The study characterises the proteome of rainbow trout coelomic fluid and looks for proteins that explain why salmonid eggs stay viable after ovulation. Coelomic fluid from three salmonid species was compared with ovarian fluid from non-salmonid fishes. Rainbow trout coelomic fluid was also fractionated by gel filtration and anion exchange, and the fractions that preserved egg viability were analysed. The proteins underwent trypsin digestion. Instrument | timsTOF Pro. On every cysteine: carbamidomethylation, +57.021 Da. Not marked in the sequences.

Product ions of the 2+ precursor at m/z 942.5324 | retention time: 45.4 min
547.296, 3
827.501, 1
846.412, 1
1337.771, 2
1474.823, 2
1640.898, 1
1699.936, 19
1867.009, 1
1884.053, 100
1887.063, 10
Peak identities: [(827.501, "y7"), (1337.771, "y11"), (1474.823, "y12"), (1699.936, "y15"), (547.296, "b6"), (1640.898, "b15"), (1884.053, "precursor")]
Shortlist:
* AIPGAHPWQVTVQVRPK - 0.90
Mods: none; Molecular formula: C87H138N26O21; Theoretical neutral mass: 1883.0530 Da; Matched intensity: 91%; Bond coverage: 5 of 16; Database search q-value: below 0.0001; Neutral mass: 1883.050 Da